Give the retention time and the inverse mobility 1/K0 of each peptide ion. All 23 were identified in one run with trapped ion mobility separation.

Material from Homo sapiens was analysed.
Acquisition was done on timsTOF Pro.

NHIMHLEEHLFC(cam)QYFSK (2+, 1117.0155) RT 61.8 min; 1/K0 = 1.295
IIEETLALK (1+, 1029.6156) RT 50.7 min; 1/K0 = 1.259
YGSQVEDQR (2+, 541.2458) RT 17.1 min; 1/K0 = 0.853
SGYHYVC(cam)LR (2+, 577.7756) RT 30.3 min; 1/K0 = 0.915
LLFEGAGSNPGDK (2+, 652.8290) RT 44.3 min; 1/K0 = 0.948
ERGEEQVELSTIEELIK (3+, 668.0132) RT 80.8 min; 1/K0 = 0.923
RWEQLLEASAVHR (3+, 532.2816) RT 47.9 min; 1/K0 = 0.832
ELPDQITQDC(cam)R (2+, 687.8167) RT 38.8 min; 1/K0 = 0.956
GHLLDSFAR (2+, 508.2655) RT 38.6 min; 1/K0 = 0.864
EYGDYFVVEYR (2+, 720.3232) RT 64.6 min; 1/K0 = 1.008
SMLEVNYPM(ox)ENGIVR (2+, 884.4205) RT 61.9 min; 1/K0 = 1.093
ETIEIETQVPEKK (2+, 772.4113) RT 38.8 min; 1/K0 = 1.083
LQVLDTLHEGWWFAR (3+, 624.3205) RT 88.3 min; 1/K0 = 0.857
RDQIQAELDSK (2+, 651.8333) RT 27.9 min; 1/K0 = 0.930
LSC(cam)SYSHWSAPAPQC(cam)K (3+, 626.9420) RT 38.4 min; 1/K0 = 0.822
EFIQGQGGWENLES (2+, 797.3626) RT 68.7 min; 1/K0 = 1.035
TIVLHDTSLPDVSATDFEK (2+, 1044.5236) RT 66.5 min; 1/K0 = 1.213
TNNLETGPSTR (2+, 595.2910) RT 20.3 min; 1/K0 = 0.876
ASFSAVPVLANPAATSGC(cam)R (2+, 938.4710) RT 64.2 min; 1/K0 = 1.136
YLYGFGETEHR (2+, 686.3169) RT 41.0 min; 1/K0 = 1.014
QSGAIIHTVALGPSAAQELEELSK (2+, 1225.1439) RT 77.0 min; 1/K0 = 1.332
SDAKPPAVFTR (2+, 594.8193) RT 31.0 min; 1/K0 = 0.922
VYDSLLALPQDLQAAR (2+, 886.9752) RT 82.8 min; 1/K0 = 1.104